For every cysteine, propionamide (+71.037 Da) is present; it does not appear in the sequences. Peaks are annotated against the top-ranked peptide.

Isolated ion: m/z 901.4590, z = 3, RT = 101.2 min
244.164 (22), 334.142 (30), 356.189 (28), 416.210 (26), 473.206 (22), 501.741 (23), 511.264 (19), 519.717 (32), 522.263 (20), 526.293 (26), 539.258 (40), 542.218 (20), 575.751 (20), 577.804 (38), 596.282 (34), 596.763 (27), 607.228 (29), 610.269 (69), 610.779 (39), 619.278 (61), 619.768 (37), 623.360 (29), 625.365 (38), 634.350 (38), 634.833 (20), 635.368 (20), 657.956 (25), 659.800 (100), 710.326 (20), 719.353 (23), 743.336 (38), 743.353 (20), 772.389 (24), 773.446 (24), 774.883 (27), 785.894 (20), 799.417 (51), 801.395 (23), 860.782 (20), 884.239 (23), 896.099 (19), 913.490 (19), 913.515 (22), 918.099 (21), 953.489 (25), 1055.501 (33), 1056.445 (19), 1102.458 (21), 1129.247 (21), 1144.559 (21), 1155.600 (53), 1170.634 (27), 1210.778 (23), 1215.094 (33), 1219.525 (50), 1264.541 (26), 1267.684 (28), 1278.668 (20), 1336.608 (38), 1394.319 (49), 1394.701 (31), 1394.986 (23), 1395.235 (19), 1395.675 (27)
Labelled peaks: 526.293 y4+ | 625.365 y5+ | 799.417 y6+ | 577.804 y9++ | 1267.684 y10+ | 634.350 y10++ | 575.751 b9++ | 619.278 b10++ | 1336.608 b11+ | 774.883 b13++ | 542.218 b4-NH3+ | 1219.525 b10-H2O+ | 610.269 b10-H2O++ | 659.800 b11-H2O++
Possible identities:
1. RMPCAEDYLSVVLNQLCVLHEK (90%)
Modifications: only the fixed ones; Calculated monoisotopic mass: 2701.3390 Da; Intensity explained: 32%; Organism: Homo sapiens; Residues whose order the peaks leave open: R1-L9, N14-L16, L19-K22

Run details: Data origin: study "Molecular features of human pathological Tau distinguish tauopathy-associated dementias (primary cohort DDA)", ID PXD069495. Organism(s): Homo sapiens. Experimental condition: material: cerebral cortex; clinical group: chronic traumatic encephalopathy; extract: sarkosyl-insoluble fraction. Digestion enzyme: trypsin. The peptides were measured on timsTOF Pro.